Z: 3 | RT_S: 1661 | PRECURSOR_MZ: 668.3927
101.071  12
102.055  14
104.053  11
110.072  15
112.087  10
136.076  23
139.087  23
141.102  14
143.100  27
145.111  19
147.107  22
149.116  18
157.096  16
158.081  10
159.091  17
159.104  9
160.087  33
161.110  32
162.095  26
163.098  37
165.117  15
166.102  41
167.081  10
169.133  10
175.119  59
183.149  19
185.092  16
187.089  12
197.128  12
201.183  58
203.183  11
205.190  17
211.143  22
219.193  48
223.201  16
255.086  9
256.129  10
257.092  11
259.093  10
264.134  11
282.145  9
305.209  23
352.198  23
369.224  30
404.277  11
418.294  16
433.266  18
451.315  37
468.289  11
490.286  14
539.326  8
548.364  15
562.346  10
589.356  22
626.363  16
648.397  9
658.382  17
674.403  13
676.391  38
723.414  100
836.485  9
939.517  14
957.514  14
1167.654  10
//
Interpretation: [iTRAQ8plex]-QGVSPPSPLIPSAVPPR
Estimated probability: 0.99
Molecular formula: C84[13C]7H151N24[15N]O25; Precursor error: +2.2 ppm; Intensity explained: 38%; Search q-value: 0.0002; Protein match: Reticulon (A0A3Q1F6M1); Position in protein: 453-469; Species: Acanthochromis polyacanthus; Neutral mass: 2002.156 Da; Stretches of unproven order: P5-S7, P8-L9
Peak identities: 175.119 y1, 369.224 y3, 468.289 y4, 539.326 y5, 626.363 y6, 723.414 y7, 836.485 y8, 433.266 b1, 490.286 b2, 589.356 b3, 676.391 b4, 957.514 b7, 1167.654 b9, 352.198 y3-NH3, 658.382 b4-H2O, 939.517 b7-H2O, 648.397 a4, 256.129 PSA internal, 264.134 SPP-H2O internal, 282.145 SPP internal, 101.071 imm(Q), 112.087 imm(R-NH3), 305.209 intact tag

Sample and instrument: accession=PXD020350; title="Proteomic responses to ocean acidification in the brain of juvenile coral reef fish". The specimen is from Acanthochromis polyacanthus. The sample: material: whole brain; time: juvenile, 5 weeks old; extract: protein, tryptic peptides, SCX fractionated; mixed channels: control and elevated CO2 (short-term, long-term, inter-generational) for sensitive and tolerant parental phenotypes. Proteolytic enzyme: trypsin. The spectra were recorded on Q Exactive HF.